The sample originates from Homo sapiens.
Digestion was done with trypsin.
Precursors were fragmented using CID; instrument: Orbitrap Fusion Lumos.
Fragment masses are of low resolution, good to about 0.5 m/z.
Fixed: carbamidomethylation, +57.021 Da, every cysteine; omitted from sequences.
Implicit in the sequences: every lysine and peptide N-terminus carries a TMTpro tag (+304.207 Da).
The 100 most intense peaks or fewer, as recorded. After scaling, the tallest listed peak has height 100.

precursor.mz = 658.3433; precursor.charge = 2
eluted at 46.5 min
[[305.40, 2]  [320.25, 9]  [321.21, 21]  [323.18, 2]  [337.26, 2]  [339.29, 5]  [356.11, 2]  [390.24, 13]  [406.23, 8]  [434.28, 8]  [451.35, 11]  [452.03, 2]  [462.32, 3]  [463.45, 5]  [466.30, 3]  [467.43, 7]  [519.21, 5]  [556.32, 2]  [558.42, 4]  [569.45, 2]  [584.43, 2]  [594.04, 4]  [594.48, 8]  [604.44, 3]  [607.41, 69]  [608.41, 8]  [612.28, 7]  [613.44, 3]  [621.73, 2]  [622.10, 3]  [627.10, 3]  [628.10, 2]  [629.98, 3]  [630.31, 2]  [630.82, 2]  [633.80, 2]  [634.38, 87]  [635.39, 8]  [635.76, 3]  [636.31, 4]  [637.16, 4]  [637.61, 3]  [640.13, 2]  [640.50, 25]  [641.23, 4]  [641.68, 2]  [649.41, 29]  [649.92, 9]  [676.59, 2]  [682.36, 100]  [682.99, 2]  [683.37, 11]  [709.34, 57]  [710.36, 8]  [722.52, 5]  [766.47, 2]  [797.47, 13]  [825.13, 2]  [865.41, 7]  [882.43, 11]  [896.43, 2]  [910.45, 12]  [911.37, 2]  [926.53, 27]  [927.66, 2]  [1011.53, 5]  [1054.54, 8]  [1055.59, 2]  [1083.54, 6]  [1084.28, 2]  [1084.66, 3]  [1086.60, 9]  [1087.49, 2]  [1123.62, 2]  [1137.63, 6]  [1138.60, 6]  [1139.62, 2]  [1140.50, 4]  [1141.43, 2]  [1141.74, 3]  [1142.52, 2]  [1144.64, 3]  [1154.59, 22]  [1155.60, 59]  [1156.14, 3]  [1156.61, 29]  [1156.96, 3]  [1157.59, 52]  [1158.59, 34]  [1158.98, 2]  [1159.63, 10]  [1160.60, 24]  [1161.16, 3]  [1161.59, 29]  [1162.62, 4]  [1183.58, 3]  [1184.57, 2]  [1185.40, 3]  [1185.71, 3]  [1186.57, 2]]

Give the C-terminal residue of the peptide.
Arginine, symbol R.

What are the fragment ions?
y3+ +QSR	390.24
y5+ +YE	682.36
y7+ +LD	910.45
b1+ +T	406.23
b3+ +LD	634.38
b5+ +YE	926.53
b6+ +Q	1054.54
b7-H2O+	1123.62
b4+ or y6+	797.47
p-H2O++	649.41
b3+ iso1	635.39
y7+ iso1	911.37
b5+ iso1	927.66
b6+ iso1	1055.59

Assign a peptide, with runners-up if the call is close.
#1 TLDYEQSR [0.99]

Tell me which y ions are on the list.
y3, y5 and y7.